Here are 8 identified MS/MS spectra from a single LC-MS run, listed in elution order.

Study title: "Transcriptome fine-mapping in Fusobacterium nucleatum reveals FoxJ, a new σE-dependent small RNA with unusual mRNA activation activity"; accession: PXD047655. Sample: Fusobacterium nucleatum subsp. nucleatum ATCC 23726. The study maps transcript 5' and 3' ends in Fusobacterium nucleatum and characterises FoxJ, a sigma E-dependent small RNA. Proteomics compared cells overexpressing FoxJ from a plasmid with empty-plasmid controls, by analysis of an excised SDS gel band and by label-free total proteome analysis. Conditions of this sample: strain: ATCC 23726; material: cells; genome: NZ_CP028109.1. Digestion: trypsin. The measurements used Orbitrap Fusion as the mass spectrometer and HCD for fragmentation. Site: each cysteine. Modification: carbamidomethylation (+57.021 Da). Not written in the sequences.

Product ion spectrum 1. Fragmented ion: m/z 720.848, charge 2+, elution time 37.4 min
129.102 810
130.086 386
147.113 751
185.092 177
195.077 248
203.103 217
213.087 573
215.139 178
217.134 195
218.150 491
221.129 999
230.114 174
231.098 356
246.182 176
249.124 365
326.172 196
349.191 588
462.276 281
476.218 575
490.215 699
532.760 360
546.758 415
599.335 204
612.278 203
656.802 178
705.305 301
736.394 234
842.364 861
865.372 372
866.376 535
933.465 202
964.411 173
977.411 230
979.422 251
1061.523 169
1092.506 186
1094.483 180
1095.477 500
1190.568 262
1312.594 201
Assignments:
b7 842.364
y1-H2O 129.102
y1 147.113
b8++ 490.215
y3 349.191
y2 218.150
b9++ 546.758
y1-NH3 130.086
b6 705.305
y4 462.276
b8 979.422
y6 736.394
y5 599.335
b10++ 612.278
y11 1312.594
b9 1092.506
y11++ 656.802
Candidates:
- KGPFCDHHLMAK - 0.99
Formula: C63H97N19O16S2 | Bond coverage: 7 of 11 | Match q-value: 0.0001 | Protein's organism: Fusobacterium nucleatum

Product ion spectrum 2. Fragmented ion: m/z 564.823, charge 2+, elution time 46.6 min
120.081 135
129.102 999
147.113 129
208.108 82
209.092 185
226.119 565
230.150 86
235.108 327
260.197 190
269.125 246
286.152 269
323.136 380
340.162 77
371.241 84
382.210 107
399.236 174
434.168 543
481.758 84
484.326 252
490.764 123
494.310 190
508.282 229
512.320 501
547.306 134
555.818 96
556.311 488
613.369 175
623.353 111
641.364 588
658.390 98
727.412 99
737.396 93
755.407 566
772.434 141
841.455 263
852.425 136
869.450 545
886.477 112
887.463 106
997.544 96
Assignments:
b5 641.364
b6 755.407
b7 869.450
b4 512.320
precursor-NH3++ 556.311
b2 286.152
a7 841.455
a4 484.326
b2-NH3 269.125
b4-H2O 494.310
y2 260.197
a5 613.369
b3 399.236
b7-NH3 852.425
b8-NH3++ 490.764
b5-H2O 623.353
b3-NH3 382.210
a6 727.412
precursor-H2O++ 555.818
b8 997.544
b6-H2O 737.396
a3 371.241
Candidates:
- ERLLENNKI - 0.99
Formula: C48H85N15O16 | Bond coverage: 7 of 8 | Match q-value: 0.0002 | Protein's organism: Fusobacterium nucleatum

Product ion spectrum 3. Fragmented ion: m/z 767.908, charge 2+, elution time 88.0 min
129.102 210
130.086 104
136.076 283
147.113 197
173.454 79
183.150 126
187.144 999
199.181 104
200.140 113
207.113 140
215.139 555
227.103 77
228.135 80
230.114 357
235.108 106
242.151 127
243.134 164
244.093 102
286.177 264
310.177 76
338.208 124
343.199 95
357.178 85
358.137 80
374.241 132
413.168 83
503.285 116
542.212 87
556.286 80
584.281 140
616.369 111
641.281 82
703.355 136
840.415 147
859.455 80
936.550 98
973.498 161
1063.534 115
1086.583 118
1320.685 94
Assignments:
a2 187.144
b2 215.139
Y immonium 136.076
b3 286.177
y1-H2O 129.102
y1 147.113
internal EL 243.134
y8 973.498
internal AY-CO 207.113
y3 374.241
y9 1086.583
y4 503.285
internal LN-CO 200.140
y5 616.369
internal AY 235.108
y1-NH3 130.086
internal NE 244.093
y11 1320.685
internal NEL 357.178
internal NNE 358.137
y7 859.455
internal LN 228.135
Candidates:
- TIAYLNNELENIK - 0.99
Formula: C68H111N17O23 | Bond coverage: 9 of 12 | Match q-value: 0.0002 | Protein's organism: Fusobacterium nucleatum

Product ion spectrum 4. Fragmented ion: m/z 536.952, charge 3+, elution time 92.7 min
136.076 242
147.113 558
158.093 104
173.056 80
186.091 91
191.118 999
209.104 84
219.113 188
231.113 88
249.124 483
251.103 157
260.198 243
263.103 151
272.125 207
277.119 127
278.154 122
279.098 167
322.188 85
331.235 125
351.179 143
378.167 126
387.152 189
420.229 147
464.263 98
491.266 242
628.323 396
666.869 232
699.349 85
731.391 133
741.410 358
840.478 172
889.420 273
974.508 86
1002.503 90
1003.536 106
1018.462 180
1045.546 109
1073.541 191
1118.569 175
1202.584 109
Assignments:
y1 147.113
a2 249.124
y2 260.198
y11++ 666.869
y12++ 731.391
b2 277.119
y3 331.235
Candidates:
- FEFNRDELNLALK - 0.90
Formula: C73H113N19O22 | Bond coverage: 5 of 12 | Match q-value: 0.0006 | Protein's organism: Fusobacterium nucleatum

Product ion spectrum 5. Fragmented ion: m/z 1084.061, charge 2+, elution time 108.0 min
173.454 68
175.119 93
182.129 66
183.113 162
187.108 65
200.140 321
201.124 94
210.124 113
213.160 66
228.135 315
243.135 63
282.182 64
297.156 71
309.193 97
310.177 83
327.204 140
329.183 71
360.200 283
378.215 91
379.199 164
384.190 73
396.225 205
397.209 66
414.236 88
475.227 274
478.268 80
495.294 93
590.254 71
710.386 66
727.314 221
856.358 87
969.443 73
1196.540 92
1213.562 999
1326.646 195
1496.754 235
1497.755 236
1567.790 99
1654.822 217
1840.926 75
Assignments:
y10 1213.562
a2 200.140
b2 228.135
y3 360.200
y4 475.227
y13 M+1 1497.755
y13 1496.754
y6 727.314
y15 1654.822
b4-H2O 396.225
y11 1326.646
b3 327.204
b2-H2O 210.124
y14 1567.790
b3-H2O 309.193
b5-H2O 495.294
y1 175.119
y10-NH3 1196.540
b4 414.236
y7 856.358
b3-NH3 310.177
y17 1840.926
y8 969.443
y5 590.254
internal SAGL 329.183
b4-NH3 397.209
b8-H2O 710.386
internal VS 187.108
internal LE 243.135
Candidates:
- QVVSVSAGLIPFLEHDDANR - 0.99
Formula: C95H151N27O31 | Bond coverage: 15 of 19 | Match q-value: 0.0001 | Protein's organism: Fusobacterium nucleatum

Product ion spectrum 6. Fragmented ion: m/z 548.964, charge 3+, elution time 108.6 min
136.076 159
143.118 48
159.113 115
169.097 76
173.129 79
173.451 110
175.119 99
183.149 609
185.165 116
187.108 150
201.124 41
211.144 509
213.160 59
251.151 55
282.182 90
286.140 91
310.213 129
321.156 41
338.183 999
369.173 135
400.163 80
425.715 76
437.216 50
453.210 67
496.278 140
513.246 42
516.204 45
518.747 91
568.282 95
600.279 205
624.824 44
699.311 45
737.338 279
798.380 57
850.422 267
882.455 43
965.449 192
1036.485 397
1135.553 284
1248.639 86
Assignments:
y2 338.183
internal LP-CO 183.149
internal LP 211.144
y8 1036.485
y9 1135.553
y5 737.338
y6 850.422
y4 600.279
y7 965.449
Y immonium 136.076
b2 187.108
internal PLVAD 496.278
y5++ 369.173
internal PLV 310.213
internal LV-CO 185.165
a2 159.113
y1 175.119
y9++ 568.282
y8++ 518.747
internal VAD 286.140
b3-H2O 282.182
y10 1248.639
internal HFD 400.163
internal SL-CO 173.129
y6++ 425.715
b2-H2O 169.097
y3 453.210
internal LV 213.160
internal IH 251.151
internal ADIH 437.216
y10++ 624.824
internal DIHF 513.246
internal SL 201.124
y2-NH3 321.156
Candidates:
- VSLPLVADIHFDYR - 0.99
Formula: C77H117N19O21 | Bond coverage: 11 of 13 | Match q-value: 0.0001 | Protein's organism: Fusobacterium nucleatum

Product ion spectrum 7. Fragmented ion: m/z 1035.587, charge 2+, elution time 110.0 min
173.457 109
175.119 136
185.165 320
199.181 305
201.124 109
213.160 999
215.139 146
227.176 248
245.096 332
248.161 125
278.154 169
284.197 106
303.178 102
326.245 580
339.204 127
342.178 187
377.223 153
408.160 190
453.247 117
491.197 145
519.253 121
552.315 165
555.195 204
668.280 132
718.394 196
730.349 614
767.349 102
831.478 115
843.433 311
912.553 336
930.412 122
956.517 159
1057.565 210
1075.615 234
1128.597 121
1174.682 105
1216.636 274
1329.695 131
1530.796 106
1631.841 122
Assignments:
b2 213.160
b3 326.245
a2 185.165
y11 1216.636
y6 718.394
internal INN 342.178
y2 278.154
y3 377.223
y16 1631.841
y7 831.478
y15 1530.796
Candidates:
- VLLITGGSLGAQEINNIVMK - 0.99
Formula: C91H160N24O28S | Bond coverage: 9 of 19 | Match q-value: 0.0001 | Protein's organism: Fusobacterium nucleatum

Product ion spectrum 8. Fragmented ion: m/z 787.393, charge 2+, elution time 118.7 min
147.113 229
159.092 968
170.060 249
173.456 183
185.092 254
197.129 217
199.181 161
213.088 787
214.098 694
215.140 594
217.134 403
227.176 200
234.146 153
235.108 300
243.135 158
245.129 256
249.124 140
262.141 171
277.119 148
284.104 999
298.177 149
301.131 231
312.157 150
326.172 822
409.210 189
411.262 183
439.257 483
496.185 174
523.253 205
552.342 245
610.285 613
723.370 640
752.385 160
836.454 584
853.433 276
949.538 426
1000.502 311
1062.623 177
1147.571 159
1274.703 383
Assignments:
a2 215.140
y8 1000.502
y7 853.433
y1 147.113
b4-H2O 409.210
y6 752.385
y9 1147.571
b2 243.135
y2 234.146
b3-H2O 312.157
Candidates:
- EISPFFTFEELSK - 0.99
Formula: C75H108N14O23 | Bond coverage: 7 of 12 | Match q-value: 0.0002 | Protein's organism: Fusobacterium nucleatum
Another precursor seems to contribute: WNPDIIILSNFDK [z=2] - y2 262.141, b2 301.131, y4 523.253, y5 610.285, y6 723.370, y7 836.454, y8 949.538, y9 1062.623, y11 1274.703